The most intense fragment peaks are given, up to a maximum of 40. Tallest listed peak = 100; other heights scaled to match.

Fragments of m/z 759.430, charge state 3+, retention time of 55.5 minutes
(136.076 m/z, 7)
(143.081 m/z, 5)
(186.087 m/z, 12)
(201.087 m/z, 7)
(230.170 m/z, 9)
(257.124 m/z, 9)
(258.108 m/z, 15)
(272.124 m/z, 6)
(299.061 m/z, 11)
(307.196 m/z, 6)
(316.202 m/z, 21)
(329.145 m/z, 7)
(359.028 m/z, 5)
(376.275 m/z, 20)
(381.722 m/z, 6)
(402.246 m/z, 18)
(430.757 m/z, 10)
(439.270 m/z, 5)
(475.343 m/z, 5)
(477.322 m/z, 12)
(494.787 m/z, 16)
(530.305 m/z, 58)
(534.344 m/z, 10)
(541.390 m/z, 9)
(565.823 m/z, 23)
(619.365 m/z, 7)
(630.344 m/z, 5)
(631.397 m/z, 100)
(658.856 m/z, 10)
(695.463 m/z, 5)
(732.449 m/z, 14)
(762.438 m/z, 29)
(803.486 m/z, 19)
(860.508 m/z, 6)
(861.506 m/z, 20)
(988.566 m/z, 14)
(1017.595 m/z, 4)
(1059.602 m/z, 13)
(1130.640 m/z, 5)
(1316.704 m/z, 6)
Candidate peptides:
  [+229.1629]-FLELAGQAAEGVVMPGTK[+229.1629] | secure, 99%
PTMs: a TMT 6/10/11-plex tag on the N-terminus and a TMT 6/10/11-plex tag on K18
Monoisotopic mass: 2275.2652 Da
Share of listed intensity explained: 67%
Backbone bonds with an ion: 15 of 17
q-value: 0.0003
Neutral mass: 2275.268 Da
Residues the ladder does not order: F1-E3
Interpreted peaks: 376.275 is y1, 477.322 is y2, 534.344 is y3, 631.397 is y4, 316.202 is y4^2, 762.438 is y5, 381.722 is y5^2, 861.506 is y6, 1017.595 is y8, 619.365 is b3, 732.449 is b4, 803.486 is b5, 860.508 is b6, 988.566 is b7, 1059.602 is b8, 1130.640 is b9, 1316.704 is b11, 307.196 is y4-H2O^2, 143.081 is int. AA, 186.087 is int. GQ, 201.087 is int. AE, 257.124 is int. AGQ, 258.108 is int. AEG, 272.124 is int. AAE, 329.145 is int. AAEG, 230.170 is cleaved tag

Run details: Sample species: Oceanidesulfovibrio marinus. Sample details: run type: fraction series; strain: CS1; material: cells. Digestion protease: trypsin. The instrument in this experiment was Q Exactive Plus; ions were fragmented by HCD.